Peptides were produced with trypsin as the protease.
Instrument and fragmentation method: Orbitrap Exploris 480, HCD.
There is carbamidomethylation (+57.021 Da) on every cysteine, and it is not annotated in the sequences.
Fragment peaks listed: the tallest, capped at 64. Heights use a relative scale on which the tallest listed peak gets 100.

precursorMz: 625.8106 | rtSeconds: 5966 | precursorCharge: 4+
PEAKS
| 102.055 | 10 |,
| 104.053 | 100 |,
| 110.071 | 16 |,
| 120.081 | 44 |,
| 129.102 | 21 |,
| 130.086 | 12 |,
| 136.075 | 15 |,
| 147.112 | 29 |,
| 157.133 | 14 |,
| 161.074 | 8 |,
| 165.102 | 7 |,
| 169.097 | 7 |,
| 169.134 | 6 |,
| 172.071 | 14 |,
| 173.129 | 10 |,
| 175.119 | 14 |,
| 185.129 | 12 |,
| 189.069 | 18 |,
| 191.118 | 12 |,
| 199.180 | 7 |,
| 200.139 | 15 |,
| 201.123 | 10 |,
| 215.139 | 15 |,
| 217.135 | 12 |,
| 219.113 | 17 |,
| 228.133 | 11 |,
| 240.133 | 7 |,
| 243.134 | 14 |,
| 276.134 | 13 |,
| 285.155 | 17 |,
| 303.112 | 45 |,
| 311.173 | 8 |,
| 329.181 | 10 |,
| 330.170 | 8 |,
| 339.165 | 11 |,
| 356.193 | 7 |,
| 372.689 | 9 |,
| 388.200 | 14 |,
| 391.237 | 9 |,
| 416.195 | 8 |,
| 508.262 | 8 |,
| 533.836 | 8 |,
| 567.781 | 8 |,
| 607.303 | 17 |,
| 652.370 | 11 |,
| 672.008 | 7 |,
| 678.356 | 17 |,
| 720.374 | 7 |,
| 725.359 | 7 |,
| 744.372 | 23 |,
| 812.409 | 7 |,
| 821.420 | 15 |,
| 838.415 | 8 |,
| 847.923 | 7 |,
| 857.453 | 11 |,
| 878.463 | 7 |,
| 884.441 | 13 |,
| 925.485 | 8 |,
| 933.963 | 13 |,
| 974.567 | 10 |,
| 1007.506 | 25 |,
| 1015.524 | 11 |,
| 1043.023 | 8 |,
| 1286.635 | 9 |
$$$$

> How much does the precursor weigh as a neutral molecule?
2499.213 Da, i.e. (m/z − 1.00728) × 4.

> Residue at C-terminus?
It is lysine (K).

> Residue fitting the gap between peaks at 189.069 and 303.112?
Difference 114.043, in line with asparagine (N) (residue mass 114.043).

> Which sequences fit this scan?
MGNLAFVGSHSIN(deam)GVSALHTDLMK
Certainty: 95%
Alternatives: none

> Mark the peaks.
y1: 147.112
y3: 391.237
y5: 607.303
y6: 744.372
y6++: 372.689
y7: 857.453
y9: 1015.524
y9++: 508.262
y12: 1286.635
y15++: 812.409
y17++: 884.441
y18++: 933.963
y19++: 1007.506
y19+++: 672.008
y20++: 1043.023
b2: 189.069
b3: 303.112
b4: 416.195
y1-H2O: 129.102
y1-NH3: 130.086
a2: 161.074
a4: 388.200
internal LA-CO: 157.133
internal GN: 172.071
internal SI-CO: 173.129
internal LA: 185.129
internal AF-CO: 191.118
internal NL-CO: 200.139
internal SI: 201.123
internal AF: 219.113
internal NL: 228.133
internal GNL: 285.155
internal GNLA: 356.193
imm M: 104.053
imm H: 110.071
imm F: 120.081